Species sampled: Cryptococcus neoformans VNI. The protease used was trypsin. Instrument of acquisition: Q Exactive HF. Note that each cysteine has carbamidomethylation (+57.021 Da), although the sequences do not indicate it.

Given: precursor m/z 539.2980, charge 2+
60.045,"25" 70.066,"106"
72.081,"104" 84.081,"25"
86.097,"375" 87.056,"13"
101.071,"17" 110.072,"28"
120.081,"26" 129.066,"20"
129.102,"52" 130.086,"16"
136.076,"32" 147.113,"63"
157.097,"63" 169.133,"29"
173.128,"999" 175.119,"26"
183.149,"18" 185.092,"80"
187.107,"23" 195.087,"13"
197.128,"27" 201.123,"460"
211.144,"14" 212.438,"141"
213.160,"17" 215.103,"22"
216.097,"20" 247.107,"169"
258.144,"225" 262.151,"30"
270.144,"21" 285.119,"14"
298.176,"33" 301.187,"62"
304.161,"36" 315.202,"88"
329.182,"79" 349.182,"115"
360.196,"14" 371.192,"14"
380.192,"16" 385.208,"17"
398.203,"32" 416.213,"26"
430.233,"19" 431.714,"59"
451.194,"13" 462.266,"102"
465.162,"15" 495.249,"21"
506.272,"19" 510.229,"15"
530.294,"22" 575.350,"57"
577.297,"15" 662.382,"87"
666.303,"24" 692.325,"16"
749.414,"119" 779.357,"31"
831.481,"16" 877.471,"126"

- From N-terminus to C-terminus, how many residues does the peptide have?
  It has 11 residues.

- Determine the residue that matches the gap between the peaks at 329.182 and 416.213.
  For a gap of 87.031, the match is serine (S), with residue mass 87.032.

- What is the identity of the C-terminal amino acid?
  Arginine, i.e. R.

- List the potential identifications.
  SLGASSLLSSR
Confidence in the match: secure, 99%

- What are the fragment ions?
  a1 at 60.05 | imm(L/I) at 86.10 | internal-GA-CO at 101.07 | internal-GA at 129.07 | a2 at 173.13 | y1 at 175.12 | b2 at 201.12 | internal-GAS at 216.10 | b3 at 258.14 | y2 at 262.15 | a4 at 301.19 | b4 at 329.18 | y3 at 349.18 | b5-H2O at 398.20 | b5 at 416.21 | y9-H2O++ at 430.23 | y4 at 462.27 | prec-H2O++ at 530.29 | y5 at 575.35 | y6 at 662.38 | y7 at 749.41 | y9 at 877.47
Looks chimeric with: SPISDFDPAK, 2+, precursor 538.76. Ions: y1 at 147.11 | b2 at 185.09 | b3 at 298.18 | y3 at 315.20 | b4 at 385.21 | y5 at 577.30 | y6 at 692.33 | y7 at 779.36